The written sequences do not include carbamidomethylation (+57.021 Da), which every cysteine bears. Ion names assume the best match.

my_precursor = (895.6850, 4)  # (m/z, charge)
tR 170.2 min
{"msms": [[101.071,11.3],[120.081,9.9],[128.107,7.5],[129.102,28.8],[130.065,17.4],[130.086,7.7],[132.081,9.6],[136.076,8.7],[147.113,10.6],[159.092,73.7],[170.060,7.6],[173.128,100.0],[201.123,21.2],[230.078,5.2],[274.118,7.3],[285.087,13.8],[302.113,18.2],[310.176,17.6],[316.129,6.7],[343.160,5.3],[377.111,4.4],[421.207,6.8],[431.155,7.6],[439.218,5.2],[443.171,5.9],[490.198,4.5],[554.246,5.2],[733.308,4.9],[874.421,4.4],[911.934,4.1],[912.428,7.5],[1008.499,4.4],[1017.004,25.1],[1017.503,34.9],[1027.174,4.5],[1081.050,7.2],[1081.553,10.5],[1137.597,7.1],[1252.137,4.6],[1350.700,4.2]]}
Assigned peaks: a2+ = 173.128; imm(W) = 159.092; y16++ isotope = 1017.503; y1-H2O+ = 129.102; y16++ = 1017.004; b2+ = 201.123; internal WD = 302.113; y2+ = 310.176; imm(Q) = 101.071; y1+ = 147.113; y17++ isotope = 1081.553; imm(Y) = 136.076; y1-NH3+ = 130.086; internal DWE = 431.155; b7-H2O+ = 912.428; internal WD-CO = 274.118; y17++ = 1081.050; y18++ = 1137.597; y3-H2O+ = 421.207; internal WE = 316.129; internal NDI = 343.160; y3+ = 439.218; y4+ = 554.246; internal ND = 230.078; y20++ = 1252.137; internal LM(+15.99)ND = 490.198; internal M(+15.99)ND = 377.111; y14++ = 911.934
Best match: TVWDWELM(+15.99)NDIKPIWQRPSKEVEEDEYK
Conf.: 0.90
Lower-ranked matches: none close
Cleavages seen: 10 of 27 | Order not shown by the fragments: T1-V2, W3-M8, N9-D10, P13-I14, W15-E24

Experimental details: Species of origin: Homo sapiens. Sample conditions: material: primary fibroblasts; treatment: interleukin 1-beta; extract: cytoplasmic fraction; method: Q Exactive, data-dependent, label-free. Protein digestion was performed with trypsin. Fragmentation was done with HCD.